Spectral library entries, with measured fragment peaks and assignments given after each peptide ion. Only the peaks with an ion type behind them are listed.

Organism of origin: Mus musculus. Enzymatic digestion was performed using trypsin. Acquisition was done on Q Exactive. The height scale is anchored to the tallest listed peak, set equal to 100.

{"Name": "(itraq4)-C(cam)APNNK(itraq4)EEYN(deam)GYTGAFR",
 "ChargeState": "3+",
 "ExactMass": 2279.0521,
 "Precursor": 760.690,
 "mzs": [120.081, 136.076, 145.109, 158.092, 175.119, 277.145, 305.139, 305.161, 322.187, 348.181, 376.176, 433.218, 450.245, 551.292, 551.780, 598.343, 616.303, 714.358, 755.347, 771.379, 790.382, 856.427, 869.384, 886.406, 943.942, 944.430, 952.948, 988.466, 1049.468, 1178.512, 1307.552],
 "intensities": [15, 11, 36, 7, 37, 22, 32, 12, 5, 6, 13, 5, 4, 5, 11, 6, 13, 4, 14, 100, 4, 6, 6, 29, 4, 4, 12, 4, 14, 6, 4],
 "annotation": ["Imm-F", "Imm-Y", "whole tag", "y1-NH3", "y1", "a1", "b1", "y2-NH3", "y2", "a2", "b2", "y4-NH3", "y4", "y5", "b7++", "int PNNK(itraq4)", "b8++", "y6", "b10++", "y7", "y12++", "int PNNK(itraq4)EE", "y8-NH3", "y8", "y15-H2O++", "b14++", "y15++", "y16++", "y9", "y10", "y11"]}
Probability: 0.99